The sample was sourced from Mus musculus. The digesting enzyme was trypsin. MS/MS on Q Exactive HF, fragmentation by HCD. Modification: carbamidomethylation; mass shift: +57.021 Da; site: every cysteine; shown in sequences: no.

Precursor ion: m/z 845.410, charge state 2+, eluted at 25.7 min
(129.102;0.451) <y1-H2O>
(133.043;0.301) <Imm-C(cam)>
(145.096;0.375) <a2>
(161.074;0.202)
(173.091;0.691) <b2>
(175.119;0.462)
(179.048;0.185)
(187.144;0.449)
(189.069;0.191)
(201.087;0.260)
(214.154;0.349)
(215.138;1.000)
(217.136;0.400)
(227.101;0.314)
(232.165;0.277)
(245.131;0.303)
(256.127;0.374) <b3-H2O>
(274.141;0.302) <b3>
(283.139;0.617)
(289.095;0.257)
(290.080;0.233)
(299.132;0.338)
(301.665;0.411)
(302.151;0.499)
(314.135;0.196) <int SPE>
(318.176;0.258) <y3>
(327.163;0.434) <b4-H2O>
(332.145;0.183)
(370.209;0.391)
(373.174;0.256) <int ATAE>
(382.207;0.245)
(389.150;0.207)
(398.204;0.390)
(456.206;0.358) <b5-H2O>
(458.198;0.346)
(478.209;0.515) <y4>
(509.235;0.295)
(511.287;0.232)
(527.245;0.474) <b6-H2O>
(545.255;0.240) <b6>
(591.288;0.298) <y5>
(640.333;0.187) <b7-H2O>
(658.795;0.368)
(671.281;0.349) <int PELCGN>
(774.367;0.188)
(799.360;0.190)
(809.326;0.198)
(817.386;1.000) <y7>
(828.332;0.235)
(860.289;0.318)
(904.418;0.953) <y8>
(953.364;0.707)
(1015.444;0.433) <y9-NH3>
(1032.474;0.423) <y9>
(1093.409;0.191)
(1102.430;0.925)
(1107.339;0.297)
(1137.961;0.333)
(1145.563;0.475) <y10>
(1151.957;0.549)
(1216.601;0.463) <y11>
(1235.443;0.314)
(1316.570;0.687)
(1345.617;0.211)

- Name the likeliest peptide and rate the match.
  TATAEALQSPELCGNK
Match probability: 0.99

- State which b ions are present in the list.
  b2, b3 and b6.